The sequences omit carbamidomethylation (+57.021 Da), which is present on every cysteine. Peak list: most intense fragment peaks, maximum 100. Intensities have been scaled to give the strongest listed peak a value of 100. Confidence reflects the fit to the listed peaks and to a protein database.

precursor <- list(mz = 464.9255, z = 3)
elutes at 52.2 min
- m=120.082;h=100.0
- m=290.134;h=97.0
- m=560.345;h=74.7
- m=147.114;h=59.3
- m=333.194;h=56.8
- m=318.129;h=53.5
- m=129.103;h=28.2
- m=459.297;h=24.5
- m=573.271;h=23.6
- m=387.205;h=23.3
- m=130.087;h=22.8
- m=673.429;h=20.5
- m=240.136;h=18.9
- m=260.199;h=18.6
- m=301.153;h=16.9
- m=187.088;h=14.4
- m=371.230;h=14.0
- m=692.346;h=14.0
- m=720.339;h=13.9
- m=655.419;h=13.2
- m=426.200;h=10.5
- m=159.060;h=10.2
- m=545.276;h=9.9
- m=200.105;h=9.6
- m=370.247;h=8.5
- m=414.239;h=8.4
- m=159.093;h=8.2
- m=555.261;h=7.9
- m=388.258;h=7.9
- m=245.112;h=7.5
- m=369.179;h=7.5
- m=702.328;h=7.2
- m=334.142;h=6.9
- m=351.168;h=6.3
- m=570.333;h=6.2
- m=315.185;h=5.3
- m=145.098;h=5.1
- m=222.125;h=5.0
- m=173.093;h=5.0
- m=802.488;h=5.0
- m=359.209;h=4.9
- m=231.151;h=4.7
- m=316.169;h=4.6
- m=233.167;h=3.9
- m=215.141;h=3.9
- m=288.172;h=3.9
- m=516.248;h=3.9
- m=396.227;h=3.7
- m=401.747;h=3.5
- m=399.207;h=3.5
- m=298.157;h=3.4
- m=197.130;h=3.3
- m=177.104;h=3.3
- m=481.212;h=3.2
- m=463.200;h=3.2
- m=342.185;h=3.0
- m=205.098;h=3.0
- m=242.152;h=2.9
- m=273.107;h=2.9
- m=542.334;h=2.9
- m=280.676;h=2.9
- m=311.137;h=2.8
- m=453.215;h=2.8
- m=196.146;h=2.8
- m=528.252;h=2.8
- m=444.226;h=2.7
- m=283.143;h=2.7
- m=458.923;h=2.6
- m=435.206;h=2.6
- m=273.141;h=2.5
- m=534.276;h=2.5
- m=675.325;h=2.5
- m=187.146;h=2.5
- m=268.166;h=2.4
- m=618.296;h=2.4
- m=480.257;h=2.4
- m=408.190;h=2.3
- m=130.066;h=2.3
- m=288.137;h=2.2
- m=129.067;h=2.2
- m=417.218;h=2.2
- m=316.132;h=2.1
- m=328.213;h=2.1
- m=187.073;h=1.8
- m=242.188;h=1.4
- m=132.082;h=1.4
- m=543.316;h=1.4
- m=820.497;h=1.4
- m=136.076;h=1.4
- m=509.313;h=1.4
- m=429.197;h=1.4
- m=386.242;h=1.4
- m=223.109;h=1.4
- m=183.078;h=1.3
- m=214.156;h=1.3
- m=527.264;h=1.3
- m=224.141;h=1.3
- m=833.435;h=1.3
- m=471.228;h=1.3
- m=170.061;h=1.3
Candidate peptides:
- [-17.0265]-QKEGFFLTAQLK: high, 99%
Monoisotopic mass: 1391.7449 Da
Mass error: +7.0 ppm
Intensity explained: 62%
Bond coverage: 10 of 11
Organism: Homo sapiens
Neutral mass: 1391.755 Da
Fragment assignments: F immonium = 120.082 | y1-H2O = 129.103 | y1-NH3 = 130.087 | internal TA-CO = 145.098 | y1 = 147.114 | internal TA = 173.093 | internal GF-CO = 177.104 | internal EG = 187.073 | internal LT-CO = 187.146 | internal LT-H2O = 197.130 | internal AQ = 200.105 | internal GF = 205.098 | internal QL-CO = 214.156 | internal LT = 215.141 | b2-H2O = 222.125 | b2-NH3 = 223.109 | b2 = 240.136 | internal QL = 242.152 | y2-H2O = 242.188 | y2 = 260.199 | y5²⁺ = 280.676 | internal TAQ-H2O = 283.143 | internal TAQ = 301.153 | internal EGF-H2O = 316.132 | y6-H2O²⁺ = 328.213 | internal EGF = 334.142 | b3-H2O = 351.168 | b3 = 369.179 | y3-H2O = 370.247 | y3-NH3 = 371.230 | y3 = 388.258 | y7-H2O²⁺ = 401.747 | b4-H2O = 408.190 | internal LTAQ = 414.239 | b7²⁺ = 417.218 | b4 = 426.200 | precursor-H2O³⁺ = 458.923 | y4 = 459.297 | internal EGFF = 481.212 | y5-H2O = 542.334 | y5-NH3 = 543.316 | a5 = 545.276 | b5-H2O = 555.261 | y5 = 560.345 | b5 = 573.271 | y6-H2O = 655.419 | y6 = 673.429 | a6 = 692.346 | b6-H2O = 702.328 | b6 = 720.339 | y7-H2O = 802.488 | y7 = 820.497

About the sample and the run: The sample material stems from Homo sapiens. Digest: trypsin. Ion dissociation was performed by HCD.